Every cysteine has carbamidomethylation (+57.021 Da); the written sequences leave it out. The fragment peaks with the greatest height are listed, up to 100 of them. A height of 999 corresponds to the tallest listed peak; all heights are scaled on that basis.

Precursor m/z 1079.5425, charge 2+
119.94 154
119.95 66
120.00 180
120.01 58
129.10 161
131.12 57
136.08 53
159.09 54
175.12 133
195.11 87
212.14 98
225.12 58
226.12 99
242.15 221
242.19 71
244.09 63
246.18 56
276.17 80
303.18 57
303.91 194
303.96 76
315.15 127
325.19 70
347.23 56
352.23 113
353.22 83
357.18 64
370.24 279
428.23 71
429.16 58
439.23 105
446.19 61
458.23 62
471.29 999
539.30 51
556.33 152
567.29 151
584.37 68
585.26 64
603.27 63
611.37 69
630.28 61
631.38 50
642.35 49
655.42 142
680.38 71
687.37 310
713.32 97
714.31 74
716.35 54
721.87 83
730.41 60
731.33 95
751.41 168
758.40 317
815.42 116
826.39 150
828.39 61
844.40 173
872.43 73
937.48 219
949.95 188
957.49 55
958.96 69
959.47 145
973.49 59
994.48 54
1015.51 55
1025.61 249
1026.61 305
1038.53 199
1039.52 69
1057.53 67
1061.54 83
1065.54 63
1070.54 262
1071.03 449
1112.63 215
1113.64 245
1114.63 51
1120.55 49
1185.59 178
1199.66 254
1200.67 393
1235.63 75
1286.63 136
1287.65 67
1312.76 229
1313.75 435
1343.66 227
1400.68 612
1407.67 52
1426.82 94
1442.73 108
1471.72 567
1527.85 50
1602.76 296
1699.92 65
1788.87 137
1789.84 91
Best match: KLQWMAGGTFTGEALQYTR (0.99)
Modified residues: none; Molecular formula: C97H148N26O28S; Calculated monoisotopic mass: 2157.0677 Da; Mass error: +1.3 ppm; Bonds covered: 17 of 18; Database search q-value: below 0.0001; Source protein: Collagen alpha-1(VI) chain (Col6a1, Q04857); Protein positions: 692-710; Species: Mus musculus; Neutral mass: 2157.070 Da
Assigned peaks:
y_13 1400.68
y_14 1471.72
precursor-NH3++ 1071.03
b_6 758.40
b_5 687.37
y_15 1602.76
b_3 370.24
precursor-H2O++ 1070.54
y_12 1343.66
int. LQ 242.15
y_8 937.48
y_9 1038.53
y_17-H2O++ 949.95
y_10 1185.59
y_6 751.41
b_4 556.33
y_4 567.29
y_16 1788.87
y_11 1286.63
y_1 175.12
int. QW 315.15
b_7 815.42
b_3-H2O 352.23
y_3 439.23
b_3-NH3 353.22
y_2 276.17
b_8 872.43
y_5 680.38
int. LQW 428.23
b_2 242.19
y_17++ 958.96
a_6 730.41
b_9 973.49
y_18++ 1015.51
Imm-W 159.09
Imm-Y 136.08
b_13 1407.67
b_4-NH3 539.30
b_10 1120.55

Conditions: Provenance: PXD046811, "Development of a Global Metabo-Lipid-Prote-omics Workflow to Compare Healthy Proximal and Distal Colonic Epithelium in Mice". The sample is from Mus musculus. Recorded for this sample: genotype: wild type; health: healthy. enzyme=trypsin. These are HCD spectra acquired on Q Exactive HF-X.